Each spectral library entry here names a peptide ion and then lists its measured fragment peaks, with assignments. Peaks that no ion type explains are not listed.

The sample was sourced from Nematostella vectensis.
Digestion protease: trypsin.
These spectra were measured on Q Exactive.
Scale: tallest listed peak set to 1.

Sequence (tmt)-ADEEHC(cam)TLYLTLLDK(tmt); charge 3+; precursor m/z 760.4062
102.055 = 0.018 imm(E)
110.071 = 0.504 imm(H)
133.043 = 0.116 imm(C(cam))
136.075 = 0.111 imm(Y)
187.143 = 0.080 internal-TL-CO
197.128 = 0.026 internal-TL-H2O
215.138 = 0.071 internal-TL
230.169 = 0.364 cleaved tag
244.074 = 0.039 internal-C(cam)T-H2O
249.159 = 0.043 internal-LY-CO
262.085 = 0.047 internal-C(cam)T
267.108 = 0.019 internal-EH
277.154 = 0.054 internal-LY
301.206 = 0.028 b1
357.157 = 0.049 internal-C(cam)TL-H2O
359.247 = 0.016 y1-NH3
360.190 = 0.037 internal-TLY-H2O
375.168 = 0.033 internal-C(cam)TL
376.274 = 0.871 y1
378.201 = 0.029 internal-TLY
397.186 = 0.038 b5-H2O²⁺
416.233 = 0.122 b2
491.301 = 0.540 y2
545.274 = 0.135 b3
604.385 = 0.591 y3
665.798 = 0.035 b9-H2O²⁺
717.468 = 0.339 y4
731.347 = 0.051 b10²⁺
783.381 = 0.213 a5
800.502 = 0.031 y5-H2O
811.375 = 0.817 b5
818.515 = 0.593 y5
913.588 = 0.038 y6-H2O
931.600 = 0.296 y6
943.412 = 0.386 a6
953.396 = 0.020 b6-H2O
971.406 = 0.610 b6
1044.459 = 0.079 a7
1054.443 = 1.000 b7-H2O
1072.453 = 0.986 b7
1076.644 = 0.033 y7-H2O
1094.662 = 0.194 y7
1157.542 = 0.315 a8
1167.526 = 0.529 b8-H2O
1185.536 = 0.625 b8
1207.747 = 0.046 y8
1308.792 = 0.042 y9
1320.603 = 0.167 a9
1348.593 = 0.024 b9
1544.720 = 0.209 b11-H2O
How sure: 99%

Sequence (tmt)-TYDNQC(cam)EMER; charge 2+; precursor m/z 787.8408
101.071 = 0.040 imm(Q)
102.055 = 0.118 imm(E)
104.053 = 0.138 imm(M)
112.087 = 0.129 imm(R-NH3)
133.043 = 0.116 imm(C(cam))
136.075 = 0.041 imm(Y)
157.108 = 0.042 y1-H2O
158.092 = 0.133 y1-NH3
175.118 = 1.000 y1
230.169 = 0.739 cleaved tag
233.095 = 0.056 internal-EM-CO
243.108 = 0.046 internal-NQ
261.089 = 0.079 internal-EM
287.134 = 0.130 y2-NH3
290.080 = 0.094 internal-C(cam)E
303.222 = 0.197 a1
304.160 = 0.071 y2
331.216 = 0.372 b1
418.174 = 0.090 y3-NH3
421.120 = 0.033 internal-C(cam)EM
435.200 = 0.267 y3
466.285 = 0.070 a2
494.279 = 0.180 b2
521.198 = 0.025 internal-YDNQ
532.184 = 0.028 internal-NQC(cam)E
547.216 = 0.025 y4-NH3
564.243 = 0.075 y4
609.306 = 0.815 b3
695.350 = 0.025 a4
707.246 = 0.044 y5-NH3
723.348 = 0.207 b4
724.273 = 0.076 y5
823.411 = 0.084 a5
833.398 = 0.039 b5-H2O
835.301 = 0.051 y6-NH3
851.406 = 0.256 b5
852.329 = 0.074 y6
949.347 = 0.153 y7-NH3
966.373 = 0.961 y7
983.441 = 0.080 a6
1011.436 = 0.145 b6
1064.374 = 0.054 y8-NH3
1081.401 = 0.168 y8
1112.484 = 0.105 a7
1123.453 = 0.057 b7-NH3
1140.479 = 0.321 b7
1244.463 = 0.289 y9
1271.519 = 0.086 b8
How sure: 99%

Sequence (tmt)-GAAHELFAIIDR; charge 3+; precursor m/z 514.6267
102.055 = 0.126 imm(E)
110.071 = 1.000 imm(H)
112.087 = 0.044 imm(R-NH3)
120.081 = 0.105 imm(F)
157.108 = 0.019 y1-H2O
157.133 = 0.027 internal-AI-CO
158.092 = 0.058 y1-NH3
175.118 = 0.695 y1
185.128 = 0.030 internal-AI
191.117 = 0.015 internal-FA-CO
199.180 = 0.024 internal-II-CO
215.138 = 0.045 internal-EL-CO
219.112 = 0.062 internal-FA
227.175 = 0.013 internal-II
229.118 = 0.019 internal-ID
230.169 = 0.025 cleaved tag
239.112 = 0.011 internal-HE-CO
243.133 = 0.022 internal-EL
249.097 = 0.013 internal-HE-H2O
267.108 = 0.016 internal-HE
273.118 = 0.074 y2-NH3
290.145 = 0.025 y2
330.232 = 0.035 a2
332.195 = 0.102 internal-LFA
339.181 = 0.014 b5-H2O²⁺
358.228 = 0.124 b2
372.190 = 0.015 internal-ELF-H2O
386.202 = 0.066 y3-NH3
390.200 = 0.013 internal-ELF
401.270 = 0.094 a3
403.229 = 0.068 y3
429.264 = 0.761 b3
445.279 = 0.018 internal-LFAI
469.257 = 0.011 b7-H2O²⁺
499.287 = 0.012 y4-NH3
504.775 = 0.011 b8-H2O²⁺
516.312 = 0.101 y4
538.328 = 0.358 a4
566.323 = 0.947 b4
587.349 = 0.224 y5
667.370 = 0.176 a5
695.365 = 0.784 b5
717.390 = 0.016 y6-NH3
734.417 = 0.349 y6
780.455 = 0.048 a6
808.449 = 0.204 b6
847.500 = 0.166 y7
955.516 = 0.039 b7
958.531 = 0.019 y8-H2O
976.541 = 0.070 y8
How sure: 99%

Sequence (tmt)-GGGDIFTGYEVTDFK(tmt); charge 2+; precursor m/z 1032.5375
120.081 = 0.050 imm(F)
136.075 = 0.082 imm(Y)
230.169 = 0.753 cleaved tag
259.196 = 0.024 a1
287.191 = 0.072 b1
293.112 = 0.016 internal-YE
316.217 = 0.019 a2
322.139 = 0.015 internal-TGY
344.211 = 0.040 b2
376.275 = 0.329 y1
401.233 = 0.044 b3
516.260 = 1.000 b4
523.342 = 0.895 y2
601.349 = 0.034 a5
620.359 = 0.013 y3-H2O
629.344 = 0.224 b5
638.368 = 0.142 y3
739.416 = 0.210 y4
748.416 = 0.080 a6
776.411 = 0.240 b6
838.484 = 0.144 y5
849.462 = 0.040 a7
859.449 = 0.043 b7-H2O
877.457 = 0.114 b7
916.465 = 0.033 b8-H2O
934.481 = 0.123 b8
949.514 = 0.019 y6-H2O
967.527 = 0.078 y6
1069.548 = 0.072 a9
1097.541 = 0.113 b9
1130.594 = 0.044 y7
1187.611 = 0.184 y8
1198.584 = 0.042 a10
1226.585 = 0.227 b10
1288.657 = 0.123 y9
1297.650 = 0.020 a11
1325.651 = 0.129 b11
1426.705 = 0.036 b12
1435.726 = 0.136 y10
1523.704 = 0.027 b13-H2O
1541.726 = 0.319 b13
1548.812 = 0.154 y11
1663.845 = 0.014 y12
1688.781 = 0.032 b14
How sure: 99%

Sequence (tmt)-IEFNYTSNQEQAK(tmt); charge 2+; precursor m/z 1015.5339
101.071 = 0.021 imm(Q)
136.075 = 0.027 imm(Y)
230.169 = 1.000 cleaved tag
315.258 = 0.240 a1
343.253 = 0.299 b1
359.248 = 0.012 y1-NH3
376.274 = 0.349 y1
444.300 = 0.079 a2
447.311 = 0.220 y2
472.295 = 0.394 b2
557.356 = 0.021 y3-H2O
558.341 = 0.043 y3-NH3
575.369 = 0.175 y3
591.368 = 0.074 a3
619.363 = 0.144 b3
686.401 = 0.031 y4-H2O
704.411 = 0.106 y4
733.405 = 0.234 b4
815.444 = 0.025 y5-NH3
832.468 = 0.078 y5
868.473 = 0.091 a5
896.468 = 0.146 b5
929.488 = 0.024 y6-NH3
946.513 = 0.073 y6
979.505 = 0.023 b6-H2O
1006.524 = 0.105 prec-H2O²⁺
1033.543 = 0.148 y7
1066.532 = 0.021 b7-H2O
1084.547 = 0.043 b7
1134.591 = 0.144 y8
1198.590 = 0.078 b8
1297.653 = 0.097 y9
1308.636 = 0.013 b9-H2O
1326.647 = 0.064 b9
1394.669 = 0.022 y10-NH3
1411.696 = 0.088 y10
1427.693 = 0.013 a10
1455.693 = 0.074 b10
1541.732 = 0.020 y11-NH3
1558.763 = 0.076 y11
1583.748 = 0.052 b11
1654.786 = 0.047 b12
1669.791 = 0.020 y12-H2O
1687.805 = 0.092 y12
How sure: 99%